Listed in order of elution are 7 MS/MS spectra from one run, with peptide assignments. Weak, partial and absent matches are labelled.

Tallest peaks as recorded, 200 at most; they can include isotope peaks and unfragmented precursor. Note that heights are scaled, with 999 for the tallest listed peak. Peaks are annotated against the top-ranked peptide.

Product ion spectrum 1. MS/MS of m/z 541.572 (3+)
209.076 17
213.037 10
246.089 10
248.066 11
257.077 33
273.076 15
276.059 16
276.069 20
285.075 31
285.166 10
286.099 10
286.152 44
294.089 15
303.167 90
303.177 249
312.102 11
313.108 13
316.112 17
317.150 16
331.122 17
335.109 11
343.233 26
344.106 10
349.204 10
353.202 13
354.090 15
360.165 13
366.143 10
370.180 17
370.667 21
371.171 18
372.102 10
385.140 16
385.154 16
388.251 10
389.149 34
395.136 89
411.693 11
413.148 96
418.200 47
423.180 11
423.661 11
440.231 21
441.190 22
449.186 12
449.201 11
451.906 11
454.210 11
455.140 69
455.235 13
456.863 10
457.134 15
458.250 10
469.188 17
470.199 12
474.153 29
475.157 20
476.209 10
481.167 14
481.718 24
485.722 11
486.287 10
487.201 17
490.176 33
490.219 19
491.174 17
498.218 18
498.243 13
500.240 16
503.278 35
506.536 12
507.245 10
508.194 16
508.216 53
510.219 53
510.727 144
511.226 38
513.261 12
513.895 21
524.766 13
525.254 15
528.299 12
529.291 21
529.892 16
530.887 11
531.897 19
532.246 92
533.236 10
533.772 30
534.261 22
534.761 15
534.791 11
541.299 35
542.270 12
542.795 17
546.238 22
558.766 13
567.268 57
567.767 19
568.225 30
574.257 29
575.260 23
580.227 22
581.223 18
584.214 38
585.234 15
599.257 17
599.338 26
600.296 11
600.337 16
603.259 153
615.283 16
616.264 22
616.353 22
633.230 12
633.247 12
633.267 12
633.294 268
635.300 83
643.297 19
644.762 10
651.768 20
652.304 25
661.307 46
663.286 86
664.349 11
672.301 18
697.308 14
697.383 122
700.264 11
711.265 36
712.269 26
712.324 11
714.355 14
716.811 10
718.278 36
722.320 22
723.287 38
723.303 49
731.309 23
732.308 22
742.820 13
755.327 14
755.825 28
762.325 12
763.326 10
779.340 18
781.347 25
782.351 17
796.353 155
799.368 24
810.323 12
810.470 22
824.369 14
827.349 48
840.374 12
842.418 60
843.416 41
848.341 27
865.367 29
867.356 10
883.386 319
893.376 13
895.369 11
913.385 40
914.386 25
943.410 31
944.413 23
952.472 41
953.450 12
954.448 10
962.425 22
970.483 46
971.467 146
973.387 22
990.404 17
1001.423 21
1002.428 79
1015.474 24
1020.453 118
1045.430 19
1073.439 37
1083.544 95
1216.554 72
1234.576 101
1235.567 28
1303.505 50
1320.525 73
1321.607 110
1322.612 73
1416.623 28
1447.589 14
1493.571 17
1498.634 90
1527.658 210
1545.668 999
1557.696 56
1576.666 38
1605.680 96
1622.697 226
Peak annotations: none made
Interpretation: none found
Observed mass: 1621.694 Da

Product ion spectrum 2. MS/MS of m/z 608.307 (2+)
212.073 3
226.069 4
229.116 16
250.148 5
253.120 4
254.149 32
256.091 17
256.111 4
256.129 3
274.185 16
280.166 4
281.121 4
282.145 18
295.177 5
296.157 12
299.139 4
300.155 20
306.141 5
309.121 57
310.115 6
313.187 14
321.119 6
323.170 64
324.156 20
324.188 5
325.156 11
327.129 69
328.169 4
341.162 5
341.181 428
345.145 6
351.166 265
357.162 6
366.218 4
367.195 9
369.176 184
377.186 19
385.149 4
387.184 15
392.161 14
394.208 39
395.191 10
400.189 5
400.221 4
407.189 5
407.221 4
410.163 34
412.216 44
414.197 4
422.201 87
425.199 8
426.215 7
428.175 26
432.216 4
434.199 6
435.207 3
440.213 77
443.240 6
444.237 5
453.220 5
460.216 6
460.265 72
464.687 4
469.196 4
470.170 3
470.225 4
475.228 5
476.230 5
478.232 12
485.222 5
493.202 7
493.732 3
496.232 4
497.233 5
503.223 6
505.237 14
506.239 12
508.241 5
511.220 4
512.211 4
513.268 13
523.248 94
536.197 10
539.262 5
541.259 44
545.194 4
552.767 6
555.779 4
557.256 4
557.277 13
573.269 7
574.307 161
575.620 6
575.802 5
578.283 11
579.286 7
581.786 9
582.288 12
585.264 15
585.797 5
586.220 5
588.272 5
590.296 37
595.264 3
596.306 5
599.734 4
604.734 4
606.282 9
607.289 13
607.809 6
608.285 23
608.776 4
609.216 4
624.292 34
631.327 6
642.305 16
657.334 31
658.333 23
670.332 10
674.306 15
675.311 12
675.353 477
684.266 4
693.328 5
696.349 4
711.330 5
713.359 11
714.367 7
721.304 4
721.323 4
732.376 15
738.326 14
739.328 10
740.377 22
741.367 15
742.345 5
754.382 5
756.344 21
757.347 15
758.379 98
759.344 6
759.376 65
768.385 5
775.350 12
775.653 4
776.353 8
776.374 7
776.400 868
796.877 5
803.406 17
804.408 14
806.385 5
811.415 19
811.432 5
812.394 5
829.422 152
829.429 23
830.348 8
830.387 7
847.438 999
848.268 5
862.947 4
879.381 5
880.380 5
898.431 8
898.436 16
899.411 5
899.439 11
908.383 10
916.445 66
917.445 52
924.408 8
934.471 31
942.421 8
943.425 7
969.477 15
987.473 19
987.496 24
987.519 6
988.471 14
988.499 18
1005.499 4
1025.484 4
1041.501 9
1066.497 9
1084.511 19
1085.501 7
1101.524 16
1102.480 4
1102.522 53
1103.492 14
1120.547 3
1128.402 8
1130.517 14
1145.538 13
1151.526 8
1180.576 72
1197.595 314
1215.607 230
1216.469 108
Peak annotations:
274.185: y_2
460.265: y_3
574.307: y_4
675.353: y_5
776.400: y_6
847.438: y_7
987.496: y_9
1102.522: y_10
229.116: b_2
300.155: b_3
369.176: b_4
440.213: b_5
541.259: b_6
642.305: b_7
756.344: b_8
942.421: b_9
1041.501: b_10
443.240: y_3-NH3
557.277: y_4-NH3
829.429: y_7-H2O
969.477: y_9-H2O
1084.511: y_10-H2O
1085.501: y_10-NH3
282.145: b_3-H2O
351.166: b_4-H2O
422.201: b_5-H2O
523.248: b_6-H2O
624.292: b_7-H2O
924.408: b_9-H2O
341.181: a_4
412.216: a_5
513.268: a_6
1215.607: precursor
256.091: int DAS[-18.0106]
327.129: int DAS[-18.0106]A
503.223: int TTNW
757.347: b_8+i
943.425: b_9+i
988.499: y_9+i
Interpretation: LDAS[-18.0106]ATTNWVR
Estimated probability: 0.90
Could also be: nothing close
Calculated mass: 1214.6044 Da
Protein match: Superoxide dismutase (Amuc_1592, B2ULM5)
Location: 68-78
Observed mass: 1214.599 Da
Residues the ladder does not order: none

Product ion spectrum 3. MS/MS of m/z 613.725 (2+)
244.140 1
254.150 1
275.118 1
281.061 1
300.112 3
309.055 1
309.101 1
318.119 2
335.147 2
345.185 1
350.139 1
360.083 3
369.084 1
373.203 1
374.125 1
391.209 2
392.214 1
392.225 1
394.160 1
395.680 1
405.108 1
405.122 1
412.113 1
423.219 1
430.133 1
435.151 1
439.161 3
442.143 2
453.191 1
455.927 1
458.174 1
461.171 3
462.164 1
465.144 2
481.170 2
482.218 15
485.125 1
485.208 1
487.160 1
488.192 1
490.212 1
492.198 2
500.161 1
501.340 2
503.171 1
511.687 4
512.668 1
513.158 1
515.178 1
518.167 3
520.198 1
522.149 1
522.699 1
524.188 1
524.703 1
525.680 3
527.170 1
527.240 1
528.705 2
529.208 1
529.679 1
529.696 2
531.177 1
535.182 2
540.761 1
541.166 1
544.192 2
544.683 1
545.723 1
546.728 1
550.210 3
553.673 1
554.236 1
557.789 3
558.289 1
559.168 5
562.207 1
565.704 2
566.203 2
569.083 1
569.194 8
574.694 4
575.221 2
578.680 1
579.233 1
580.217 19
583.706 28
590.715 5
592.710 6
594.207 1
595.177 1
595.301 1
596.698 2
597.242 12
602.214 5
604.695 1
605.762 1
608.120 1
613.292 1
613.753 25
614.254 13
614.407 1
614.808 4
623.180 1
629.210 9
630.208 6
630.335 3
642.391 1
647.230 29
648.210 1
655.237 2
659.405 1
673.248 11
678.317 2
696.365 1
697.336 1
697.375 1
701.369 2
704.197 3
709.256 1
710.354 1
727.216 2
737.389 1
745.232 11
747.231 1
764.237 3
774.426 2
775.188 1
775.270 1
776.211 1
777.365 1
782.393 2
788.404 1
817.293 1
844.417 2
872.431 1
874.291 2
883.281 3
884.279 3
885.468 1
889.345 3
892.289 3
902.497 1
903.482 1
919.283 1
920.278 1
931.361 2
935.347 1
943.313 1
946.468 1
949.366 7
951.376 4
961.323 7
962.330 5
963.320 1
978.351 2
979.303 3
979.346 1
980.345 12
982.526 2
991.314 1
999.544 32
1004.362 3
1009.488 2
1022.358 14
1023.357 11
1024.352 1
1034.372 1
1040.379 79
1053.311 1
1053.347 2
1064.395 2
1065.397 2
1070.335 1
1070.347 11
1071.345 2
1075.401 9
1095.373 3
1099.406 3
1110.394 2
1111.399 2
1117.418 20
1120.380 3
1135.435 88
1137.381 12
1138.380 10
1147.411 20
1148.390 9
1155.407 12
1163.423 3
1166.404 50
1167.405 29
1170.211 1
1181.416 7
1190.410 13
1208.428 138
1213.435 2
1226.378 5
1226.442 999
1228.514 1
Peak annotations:
335.147: y_2
482.218: y_3
597.242: y_4
764.237: y_5
439.161: y_6^2
1040.379: y_7
1155.407: y_8
350.139: b_3
745.232: b_6
318.119: y_2-NH3
579.233: y_4-H2O
580.217: y_4-NH3
1022.358: y_7-H2O
511.687: y_7-H2O^2
569.194: y_8-H2O^2
727.216: b_6-H2O
874.291: b_7-H2O
1226.442: precursor
1023.357: y_7-H2O+i
1024.352: y_7-H2O+2i
Interpretation: ADYIEDFC[+57.0215]R with a calcium ion in place of two protons (+37.947 Da); the site is not settled
Estimated probability: 0.40
Could also be: nothing close
Observed mass: 1225.435 Da

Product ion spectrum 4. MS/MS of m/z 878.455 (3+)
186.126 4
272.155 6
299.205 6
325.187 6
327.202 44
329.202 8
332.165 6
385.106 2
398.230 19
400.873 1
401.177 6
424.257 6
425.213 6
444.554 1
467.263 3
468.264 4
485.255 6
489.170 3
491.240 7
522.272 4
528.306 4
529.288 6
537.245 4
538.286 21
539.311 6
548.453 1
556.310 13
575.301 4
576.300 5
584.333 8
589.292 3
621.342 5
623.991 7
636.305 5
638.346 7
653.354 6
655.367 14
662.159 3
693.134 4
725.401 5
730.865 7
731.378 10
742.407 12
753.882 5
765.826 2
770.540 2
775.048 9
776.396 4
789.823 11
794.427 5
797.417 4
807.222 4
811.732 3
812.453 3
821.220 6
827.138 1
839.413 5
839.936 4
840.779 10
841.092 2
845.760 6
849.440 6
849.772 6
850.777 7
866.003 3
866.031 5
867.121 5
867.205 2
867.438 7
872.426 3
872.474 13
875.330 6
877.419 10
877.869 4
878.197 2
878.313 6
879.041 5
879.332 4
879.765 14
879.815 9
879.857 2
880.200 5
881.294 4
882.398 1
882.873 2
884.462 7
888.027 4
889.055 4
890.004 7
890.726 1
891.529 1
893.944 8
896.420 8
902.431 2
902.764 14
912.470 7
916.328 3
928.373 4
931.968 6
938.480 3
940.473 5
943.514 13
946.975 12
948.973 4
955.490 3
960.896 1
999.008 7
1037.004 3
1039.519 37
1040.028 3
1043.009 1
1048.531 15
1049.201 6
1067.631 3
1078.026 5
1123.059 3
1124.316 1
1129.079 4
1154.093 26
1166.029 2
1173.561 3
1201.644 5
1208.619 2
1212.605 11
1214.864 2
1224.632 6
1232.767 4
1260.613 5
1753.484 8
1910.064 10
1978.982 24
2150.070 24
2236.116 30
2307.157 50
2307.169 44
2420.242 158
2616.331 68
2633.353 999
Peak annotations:
575.301: y_5
872.474: y_8
943.514: y_9
1978.982: y_19
1039.519: y_20^2
2236.116: y_22
2307.157: y_23
1154.093: y_23^2
2420.242: y_24
327.202: b_3
556.310: b_6
655.367: b_7
742.407: b_8
893.944: y_17-H2O^2
467.263: b_5-H2O
638.346: b_7-NH3
940.473: b_10-NH3
186.126: a_2
299.205: a_3
2633.353: precursor
1040.028: y_20^2+i
Interpretation: NVIASAVSSQPHPYAS[-18.0106]VAPISEAVEK
Estimated probability: 0.15
Could also be: NVIASAVSS[-18.0106]QPHPYASVAPISEAVEK, probability 0.15
Observed mass: 2632.343 Da

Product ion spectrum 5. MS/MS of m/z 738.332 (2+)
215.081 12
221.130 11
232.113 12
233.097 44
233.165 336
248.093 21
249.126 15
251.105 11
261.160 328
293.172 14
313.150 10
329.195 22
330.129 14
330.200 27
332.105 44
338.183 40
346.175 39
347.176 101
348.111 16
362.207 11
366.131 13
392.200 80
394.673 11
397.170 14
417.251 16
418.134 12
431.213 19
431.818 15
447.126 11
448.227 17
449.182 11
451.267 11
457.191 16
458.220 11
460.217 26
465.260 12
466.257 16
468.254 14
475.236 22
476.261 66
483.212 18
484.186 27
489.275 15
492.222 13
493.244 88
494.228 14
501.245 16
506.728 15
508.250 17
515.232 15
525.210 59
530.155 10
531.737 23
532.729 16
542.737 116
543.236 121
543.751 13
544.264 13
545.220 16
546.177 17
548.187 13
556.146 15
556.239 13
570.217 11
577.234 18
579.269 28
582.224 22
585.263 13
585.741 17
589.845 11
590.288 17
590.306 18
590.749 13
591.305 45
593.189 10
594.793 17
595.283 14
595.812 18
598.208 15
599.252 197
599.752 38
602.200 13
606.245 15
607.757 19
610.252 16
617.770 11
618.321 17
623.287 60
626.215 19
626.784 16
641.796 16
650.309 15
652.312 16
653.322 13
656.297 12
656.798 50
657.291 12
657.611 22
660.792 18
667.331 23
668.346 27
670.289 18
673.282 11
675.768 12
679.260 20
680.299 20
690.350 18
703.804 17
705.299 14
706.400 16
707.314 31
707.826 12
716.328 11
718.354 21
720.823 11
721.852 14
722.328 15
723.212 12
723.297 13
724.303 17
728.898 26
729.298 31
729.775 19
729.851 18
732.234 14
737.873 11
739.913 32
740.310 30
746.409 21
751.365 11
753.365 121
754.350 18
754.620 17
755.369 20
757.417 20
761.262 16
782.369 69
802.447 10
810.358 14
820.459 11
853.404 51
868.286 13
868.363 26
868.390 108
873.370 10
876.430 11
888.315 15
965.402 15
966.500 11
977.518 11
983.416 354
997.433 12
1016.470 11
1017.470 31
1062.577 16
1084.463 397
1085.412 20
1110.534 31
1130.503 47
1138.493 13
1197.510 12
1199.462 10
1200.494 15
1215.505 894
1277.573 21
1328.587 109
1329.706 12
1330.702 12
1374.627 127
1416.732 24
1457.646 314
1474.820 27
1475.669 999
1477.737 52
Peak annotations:
329.195: y_3
476.261: y_4
590.306: y_5
753.365: y_6
868.390: y_7
983.416: y_8
1084.463: y_9
542.737: y_9^2
1215.505: y_10
1328.587: y_11
261.160: b_2
392.200: b_3
493.244: b_4
723.297: b_6
965.402: y_8-H2O
483.212: y_8-H2O^2
1197.510: y_10-H2O
599.252: y_10-H2O^2
475.236: b_4-H2O
705.299: b_6-H2O
868.363: b_7-H2O
233.165: a_2
332.105: int TN[+0.9840]D
346.175: int IMT
543.236: y_9^2+i
599.752: y_10-H2O^2+i
Interpretation: FIMTN[+0.9840]DYNFGPR
Estimated probability: 0.99
Could also be: nothing close
Calculated mass: 1474.6551 Da
Protein match: TonB-dependent receptor (Amuc_1684, B2UM58)
Location: 642-653
Observed mass: 1474.649 Da
Residues the ladder does not order: G10-R12

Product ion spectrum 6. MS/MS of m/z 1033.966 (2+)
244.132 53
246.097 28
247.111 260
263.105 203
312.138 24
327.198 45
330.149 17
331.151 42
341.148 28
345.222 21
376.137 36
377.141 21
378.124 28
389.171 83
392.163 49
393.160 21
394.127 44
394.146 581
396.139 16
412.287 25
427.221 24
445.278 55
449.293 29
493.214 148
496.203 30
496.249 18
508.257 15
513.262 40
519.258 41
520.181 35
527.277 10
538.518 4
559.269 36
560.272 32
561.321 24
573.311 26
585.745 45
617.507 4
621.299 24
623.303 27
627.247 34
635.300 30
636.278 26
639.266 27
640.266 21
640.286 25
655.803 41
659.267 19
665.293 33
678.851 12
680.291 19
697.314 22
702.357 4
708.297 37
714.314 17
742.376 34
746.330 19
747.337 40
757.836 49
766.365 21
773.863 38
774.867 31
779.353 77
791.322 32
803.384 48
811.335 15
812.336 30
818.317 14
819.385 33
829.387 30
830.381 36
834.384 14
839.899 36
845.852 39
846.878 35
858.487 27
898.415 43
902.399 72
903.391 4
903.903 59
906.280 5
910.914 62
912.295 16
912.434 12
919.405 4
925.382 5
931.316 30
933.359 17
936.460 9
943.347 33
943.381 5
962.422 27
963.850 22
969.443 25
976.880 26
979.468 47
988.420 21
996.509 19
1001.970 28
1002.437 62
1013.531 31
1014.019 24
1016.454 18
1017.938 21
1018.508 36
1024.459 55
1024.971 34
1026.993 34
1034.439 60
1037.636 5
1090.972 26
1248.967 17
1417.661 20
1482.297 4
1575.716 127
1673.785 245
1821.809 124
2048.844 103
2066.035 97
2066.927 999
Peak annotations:
247.111: y_2
394.146: y_3
493.214: y_4
640.286: y_5
697.314: y_6
811.335: y_7
925.382: y_8
327.198: b_3
979.468: b_9
1673.785: b_15
910.914: b_16^2
330.149: y_3-CH4SO
376.137: y_3-H2O
1024.459: y_9-CH4SO
779.353: b_14-NH3^2
902.399: b_16-NH3^2
1001.970: precursor-CH4SO^2
2066.927: precursor
Interpretation: VNLIGEHTDYNNGFVM[+15.9949]PM
Estimated probability: 0.85
Could also be: nothing close
Calculated mass: 2065.9237 Da
Protein match: Galactokinase (Amuc_0969, B2UQR6)
Location: 35-52
Observed mass: 2065.917 Da
Termini: one end was not made by the enzyme
Residues the ladder does not order: V1-L3, I4-D9, P17-M18

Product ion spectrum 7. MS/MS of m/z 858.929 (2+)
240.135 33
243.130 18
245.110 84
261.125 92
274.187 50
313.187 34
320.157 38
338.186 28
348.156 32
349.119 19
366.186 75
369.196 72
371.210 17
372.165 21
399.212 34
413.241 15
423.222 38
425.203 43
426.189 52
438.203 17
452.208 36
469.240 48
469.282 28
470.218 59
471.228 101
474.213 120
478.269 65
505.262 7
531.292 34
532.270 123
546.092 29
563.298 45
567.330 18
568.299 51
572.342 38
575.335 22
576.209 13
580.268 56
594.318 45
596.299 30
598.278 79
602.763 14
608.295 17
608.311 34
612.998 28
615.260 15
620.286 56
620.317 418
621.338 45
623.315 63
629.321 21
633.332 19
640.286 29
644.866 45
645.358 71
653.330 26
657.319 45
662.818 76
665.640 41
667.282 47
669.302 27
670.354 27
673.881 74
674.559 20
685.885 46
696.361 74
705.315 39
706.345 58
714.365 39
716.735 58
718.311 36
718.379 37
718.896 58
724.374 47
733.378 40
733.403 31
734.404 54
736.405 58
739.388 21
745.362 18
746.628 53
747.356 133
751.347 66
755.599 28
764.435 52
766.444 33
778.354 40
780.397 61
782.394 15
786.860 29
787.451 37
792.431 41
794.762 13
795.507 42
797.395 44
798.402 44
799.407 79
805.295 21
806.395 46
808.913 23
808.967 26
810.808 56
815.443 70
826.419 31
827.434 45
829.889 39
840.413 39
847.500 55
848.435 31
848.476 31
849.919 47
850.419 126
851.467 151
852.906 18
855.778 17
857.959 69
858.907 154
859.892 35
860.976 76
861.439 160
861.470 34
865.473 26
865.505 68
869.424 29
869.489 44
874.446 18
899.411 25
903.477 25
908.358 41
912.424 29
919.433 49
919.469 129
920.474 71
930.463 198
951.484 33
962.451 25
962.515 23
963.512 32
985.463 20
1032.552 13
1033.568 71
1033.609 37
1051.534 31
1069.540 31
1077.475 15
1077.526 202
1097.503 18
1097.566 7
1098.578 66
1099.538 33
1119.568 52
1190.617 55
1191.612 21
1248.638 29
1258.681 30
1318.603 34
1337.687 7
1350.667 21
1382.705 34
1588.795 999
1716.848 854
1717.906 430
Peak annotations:
620.317: y_4
733.403: y_5
848.435: y_6
919.469: y_7
1032.552: y_8
1119.568: y_9
1248.638: y_10
1588.795: y_14
469.240: b_6
598.278: b_7
798.402: b_9
869.424: b_10
1097.566: b_12
320.157: y_2-NH3
580.268: b_7-H2O
780.397: b_9-H2O
849.919: precursor-H2O^2
850.419: precursor-NH3^2
1716.848: precursor
240.135: int APA
413.241: int IADL
474.213: int PWW[+3.9949]
920.474: y_7+i
Interpretation: GAPAATESIADLPWW[+3.9949]K
Estimated probability: 0.15
Could also be: GAPAATESIADLPW[+3.9949]WK, probability 0.10
Observed mass: 1715.843 Da

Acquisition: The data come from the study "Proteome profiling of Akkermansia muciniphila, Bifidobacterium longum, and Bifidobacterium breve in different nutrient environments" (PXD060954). The sample is from Akkermansia muciniphila ATCC BAA-835. Recorded for this sample: strain: ATCC BAA-835; treatment: monoculture; medium: BHI base medium; material: cell pellet; time: 24 h. Proteins were proteolysed with trypsin. Run on timsTOF Pro.